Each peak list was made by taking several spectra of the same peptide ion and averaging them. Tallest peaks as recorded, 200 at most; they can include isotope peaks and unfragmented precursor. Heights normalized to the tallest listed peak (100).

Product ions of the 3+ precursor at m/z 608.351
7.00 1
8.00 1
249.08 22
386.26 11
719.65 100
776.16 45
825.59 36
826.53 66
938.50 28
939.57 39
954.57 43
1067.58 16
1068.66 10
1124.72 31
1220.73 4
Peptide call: ASNLELAGLEGIRPLAAK
ID confidence: probable, 90%
Formula: C80H139N23O25; Calculated monoisotopic mass: 1822.0312 Da; Matched intensity: 70%; Species: Escherichia coli; Stretches of unproven order: A1-N3, E5-A7, G11-K18
Peak assignments: b(5)-H2O 2+ (249.08), b(4) (386.26), y(14) 2+ (719.65), y(15) 2+ (776.16), y(8) (825.59), y(9) (954.57), y(10) (1067.58), y(10) isotope (1068.66), y(11) (1124.72)

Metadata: Source organism: Escherichia coli. Fragmentation = HCD. Fragments were measured at unit resolution, so match them within 0.5 m/z.